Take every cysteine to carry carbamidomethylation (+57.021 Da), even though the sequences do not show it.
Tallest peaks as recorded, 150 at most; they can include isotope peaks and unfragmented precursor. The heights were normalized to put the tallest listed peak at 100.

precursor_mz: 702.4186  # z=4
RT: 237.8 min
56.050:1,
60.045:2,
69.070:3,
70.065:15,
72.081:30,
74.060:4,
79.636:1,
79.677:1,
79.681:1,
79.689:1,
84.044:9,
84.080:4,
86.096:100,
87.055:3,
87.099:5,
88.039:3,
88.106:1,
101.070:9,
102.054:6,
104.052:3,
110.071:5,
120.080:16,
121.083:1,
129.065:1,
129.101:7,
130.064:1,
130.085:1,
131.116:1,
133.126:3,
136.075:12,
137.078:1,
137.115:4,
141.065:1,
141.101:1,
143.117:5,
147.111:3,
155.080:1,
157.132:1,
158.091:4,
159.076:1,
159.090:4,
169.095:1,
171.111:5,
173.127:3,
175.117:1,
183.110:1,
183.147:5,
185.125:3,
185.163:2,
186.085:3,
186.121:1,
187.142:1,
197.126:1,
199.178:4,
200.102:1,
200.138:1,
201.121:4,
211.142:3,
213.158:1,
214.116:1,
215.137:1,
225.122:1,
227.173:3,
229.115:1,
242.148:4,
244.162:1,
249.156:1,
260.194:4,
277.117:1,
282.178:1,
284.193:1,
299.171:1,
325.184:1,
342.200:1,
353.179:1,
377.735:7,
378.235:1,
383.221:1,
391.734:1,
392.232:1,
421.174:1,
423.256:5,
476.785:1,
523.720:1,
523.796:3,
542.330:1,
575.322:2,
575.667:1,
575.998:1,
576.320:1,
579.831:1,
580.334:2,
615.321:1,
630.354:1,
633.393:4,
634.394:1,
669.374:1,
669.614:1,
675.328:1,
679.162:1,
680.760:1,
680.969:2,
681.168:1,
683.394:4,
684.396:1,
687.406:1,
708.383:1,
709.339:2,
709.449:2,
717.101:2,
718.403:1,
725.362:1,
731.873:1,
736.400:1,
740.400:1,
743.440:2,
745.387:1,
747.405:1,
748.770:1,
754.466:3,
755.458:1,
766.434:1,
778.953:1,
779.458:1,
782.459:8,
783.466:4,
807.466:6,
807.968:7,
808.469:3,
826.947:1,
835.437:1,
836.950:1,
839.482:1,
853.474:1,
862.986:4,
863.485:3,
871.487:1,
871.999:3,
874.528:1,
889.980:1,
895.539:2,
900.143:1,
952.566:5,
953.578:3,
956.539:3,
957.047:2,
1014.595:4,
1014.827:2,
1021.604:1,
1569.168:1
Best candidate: ILRWNVLGLQGALLTHFLQPIYLK (very strong, 99%)
Modified residues: none
Precursor error: +1.1 ppm
Share of listed intensity explained: 76%
Bond coverage: 17 of 23
Protein: Double-stranded RNA-specific adenosine deaminase (ADAR, P55265)
Residues: 1040-1063
Organism: Homo sapiens
Residues whose order the peaks leave open: R3-N5, L18-Q19, P20-I21
Interpreted peaks:
mz,ion
147.111,y1
74.060,y1++
260.194,y2
423.256,y3
633.393,y5
874.528,y7
1021.604,y8
579.831,y9++
630.354,y10++
743.440,y12++
778.953,y13++
807.466,y14++
871.487,y15++
956.539,y17++
227.173,b2
683.394,b5
342.200,b5++
782.459,b6
391.734,b6++
895.539,b7
952.566,b8
476.785,b8++
129.101,y1-H2O
130.085,y1-NH3
862.986,y15-NH3++
383.221,b6-NH3++
1014.595,b18-H2O++
199.178,a2
754.466,a6
129.065,int GA
143.117,int LG-CO
157.132,int AL-CO
158.091,int QG-CO
171.111,int LG
183.147,int PI-CO
185.125,int AL
185.163,int VL-CO
186.085,int QG
186.121,int NV-CO
187.142,int LT-CO
197.126,int LT-H2O
211.142,int PI
213.158,int VL
214.116,int NV
215.137,int LT
242.148,int LQ
284.193,int LGL
299.171,int GLQ
70.065,imm(P)
72.081,imm(V)
84.044,imm(Q-NH3)
84.080,imm(K-NH3)
86.096,imm(L/I)
87.055,imm(N)
101.070,imm(Q)
110.071,imm(H)
120.080,imm(F)
136.075,imm(Y)
159.090,imm(W)
87.099,imm(L/I) M+1
121.083,imm(F) M+1
137.078,imm(Y) M+1
392.232,b6++ M+1
634.394,y5 M+1
684.396,b5 M+1
779.458,y13++ M+1
783.466,b6 M+1
807.968,y14++ M+1
808.469,y14++ M+2
863.485,y15-NH3++ M+1
957.047,y17++ M+1

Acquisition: This one is from Homo sapiens. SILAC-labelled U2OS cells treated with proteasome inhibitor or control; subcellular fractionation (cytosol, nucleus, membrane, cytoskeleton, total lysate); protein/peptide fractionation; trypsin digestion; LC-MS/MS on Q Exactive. Sample conditions: strain: U2OS; material: cells; method: SILAC labelling, Q Exactive. Digestion was done with trypsin. Fragmentation technique: HCD.